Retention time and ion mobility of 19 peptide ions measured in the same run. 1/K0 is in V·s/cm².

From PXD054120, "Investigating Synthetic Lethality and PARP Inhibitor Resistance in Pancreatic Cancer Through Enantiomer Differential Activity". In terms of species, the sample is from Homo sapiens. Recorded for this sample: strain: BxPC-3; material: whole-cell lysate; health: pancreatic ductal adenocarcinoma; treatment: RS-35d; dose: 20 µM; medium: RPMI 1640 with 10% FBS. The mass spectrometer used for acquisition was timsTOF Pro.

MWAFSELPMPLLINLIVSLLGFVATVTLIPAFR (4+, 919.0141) RT 59.2 min; 1/K0 = 1.164
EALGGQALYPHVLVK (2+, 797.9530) RT 34.0 min; 1/K0 = 1.112
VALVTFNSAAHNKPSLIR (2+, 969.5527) RT 30.0 min; 1/K0 = 1.245
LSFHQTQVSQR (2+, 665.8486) RT 17.8 min; 1/K0 = 0.970
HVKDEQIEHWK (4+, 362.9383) RT 13.8 min; 1/K0 = 0.705
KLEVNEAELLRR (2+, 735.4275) RT 25.9 min; 1/K0 = 1.048
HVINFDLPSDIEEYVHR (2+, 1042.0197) RT 43.9 min; 1/K0 = 1.207
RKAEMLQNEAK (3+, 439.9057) RT 7.7 min; 1/K0 = 0.769
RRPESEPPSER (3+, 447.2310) RT 7.3 min; 1/K0 = 0.798
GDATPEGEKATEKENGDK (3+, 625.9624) RT 7.6 min; 1/K0 = 0.853
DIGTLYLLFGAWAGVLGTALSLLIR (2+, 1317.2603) RT 59.1 min; 1/K0 = 1.390
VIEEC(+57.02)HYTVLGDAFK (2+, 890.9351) RT 34.3 min; 1/K0 = 1.123
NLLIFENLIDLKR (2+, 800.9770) RT 51.4 min; 1/K0 = 1.092
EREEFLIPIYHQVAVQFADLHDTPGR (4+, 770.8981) RT 47.3 min; 1/K0 = 0.996
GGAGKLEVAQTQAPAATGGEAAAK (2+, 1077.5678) RT 21.0 min; 1/K0 = 1.209
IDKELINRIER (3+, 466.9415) RT 23.8 min; 1/K0 = 0.769
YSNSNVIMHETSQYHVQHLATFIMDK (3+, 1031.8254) RT 37.3 min; 1/K0 = 1.089
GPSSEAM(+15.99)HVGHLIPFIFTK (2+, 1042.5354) RT 40.0 min; 1/K0 = 1.241
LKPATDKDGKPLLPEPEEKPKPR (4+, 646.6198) RT 17.8 min; 1/K0 = 0.920